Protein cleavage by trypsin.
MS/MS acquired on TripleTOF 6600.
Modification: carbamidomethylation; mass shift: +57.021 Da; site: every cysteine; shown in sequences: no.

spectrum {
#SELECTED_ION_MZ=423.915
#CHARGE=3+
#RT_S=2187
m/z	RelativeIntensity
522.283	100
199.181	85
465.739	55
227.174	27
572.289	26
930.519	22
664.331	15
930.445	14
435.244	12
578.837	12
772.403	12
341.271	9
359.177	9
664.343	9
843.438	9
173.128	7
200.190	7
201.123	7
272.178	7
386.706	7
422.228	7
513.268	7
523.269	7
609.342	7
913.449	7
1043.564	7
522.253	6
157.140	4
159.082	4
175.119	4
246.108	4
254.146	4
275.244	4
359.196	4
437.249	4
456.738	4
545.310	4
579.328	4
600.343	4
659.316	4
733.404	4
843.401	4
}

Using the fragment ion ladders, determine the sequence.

Given a precursor m/z of 423.915 and a charge of 3+, the neutral mass equals 1268.723 Da.

y ions: C-terminus first, starting mass water plus a proton (19.018):
y1 175.119: +156.101 = R
y2 272.178: +97.059 = P
y3 435.244: +163.066 = Y
y4 572.289: +137.045 = H
y6 772.403: +200.114 = a gap that may be L/I + S, or T + V (this step gives no order)
y7 843.438: +71.035 = A
y9 1043.564: +200.126 = a gap that may be L/I + S, or T + V (this step gives no order)
Going from the last y ion to the whole peptide (MH+): 226.17 = a mass that would fit L/I + L/I

Result: <gap 226.17><gap 200.126>A<gap 200.114>HYPR, incomplete where a mass is shown.

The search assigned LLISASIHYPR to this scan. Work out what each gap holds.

LL weighs 226.168, for the gap of 226.17.
IS weighs 200.116, for the gap of 200.126.
SI weighs 200.116, for the gap of 200.114.
The whole peptide comes to 1268.724 Da, against 1268.723 measured.

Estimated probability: 99%
Peaks accounted for: 173.128 = internal IS-CO, 175.119 = y1, 199.181 = a2, 201.123 = internal IS, 227.174 = b2, 246.108 = internal SAS, 272.178 = y2, 359.196 = internal ISAS, 386.706 = y6^2, 422.228 = y7^2, 435.244 = y3, 456.738 = y8-H2O^2, 465.739 = y8^2, 513.268 = y9-H2O^2, 522.283 = y9^2, 572.289 = y4, 578.837 = y10^2, 772.403 = y6, 843.438 = y7, 913.449 = y8-NH3, 930.445 = y8, 1043.564 = y9